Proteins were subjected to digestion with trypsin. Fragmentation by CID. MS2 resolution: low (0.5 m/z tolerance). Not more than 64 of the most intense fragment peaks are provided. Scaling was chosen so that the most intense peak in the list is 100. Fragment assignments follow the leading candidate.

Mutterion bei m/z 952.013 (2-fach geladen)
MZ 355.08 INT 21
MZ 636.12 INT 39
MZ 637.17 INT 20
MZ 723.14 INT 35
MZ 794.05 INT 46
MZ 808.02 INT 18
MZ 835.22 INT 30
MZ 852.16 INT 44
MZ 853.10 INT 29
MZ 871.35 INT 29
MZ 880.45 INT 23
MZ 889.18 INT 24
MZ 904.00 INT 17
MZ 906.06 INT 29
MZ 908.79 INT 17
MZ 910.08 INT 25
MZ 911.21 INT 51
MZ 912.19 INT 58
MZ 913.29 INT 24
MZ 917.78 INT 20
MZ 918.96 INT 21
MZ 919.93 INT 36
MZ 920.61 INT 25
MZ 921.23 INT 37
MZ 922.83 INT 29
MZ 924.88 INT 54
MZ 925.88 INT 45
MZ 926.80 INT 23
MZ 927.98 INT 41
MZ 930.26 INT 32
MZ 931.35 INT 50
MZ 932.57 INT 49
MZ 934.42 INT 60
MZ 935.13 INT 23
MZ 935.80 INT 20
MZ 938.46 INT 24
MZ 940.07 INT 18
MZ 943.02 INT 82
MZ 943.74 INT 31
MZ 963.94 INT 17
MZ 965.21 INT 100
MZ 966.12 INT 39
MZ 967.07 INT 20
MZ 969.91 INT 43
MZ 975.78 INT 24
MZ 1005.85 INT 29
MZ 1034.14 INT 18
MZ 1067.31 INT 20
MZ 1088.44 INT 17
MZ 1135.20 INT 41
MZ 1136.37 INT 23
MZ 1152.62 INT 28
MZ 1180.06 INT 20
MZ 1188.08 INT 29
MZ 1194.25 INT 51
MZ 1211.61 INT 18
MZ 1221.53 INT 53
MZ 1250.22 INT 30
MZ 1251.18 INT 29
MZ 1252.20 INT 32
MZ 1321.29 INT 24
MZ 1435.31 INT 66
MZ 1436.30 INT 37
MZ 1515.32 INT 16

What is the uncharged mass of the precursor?
Neutral mass: 1902.011 Da; formula: (m/z − 1.00728) × 2.

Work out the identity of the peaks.
y9 at 965.21, precursor-H2O^2+ at 943.02, y14 at 1435.31, y8 at 852.16, y11 at 1135.20, y6 at 636.12, y9 isotope at 966.12, b9-NH3 at 921.23, y14 isotope at 1436.30, y7 at 723.14, precursor-NH3^2+ at 943.74, y8-NH3 at 835.22, y8 isotope at 853.10, y13 at 1321.29, y11 isotope at 1136.37, b3 at 355.08, y6 isotope at 637.17

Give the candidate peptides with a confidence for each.
QLLINADGIIESTFSPGK (almost certain, 99%)

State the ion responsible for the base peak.
You are looking at y9 at m/z 965.21, which corresponds to the last 9 residues (IESTFSPGK), charge 1+.

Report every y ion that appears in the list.
y6, y7, y8, y9, y11, y13 and y14.

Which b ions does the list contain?
b3.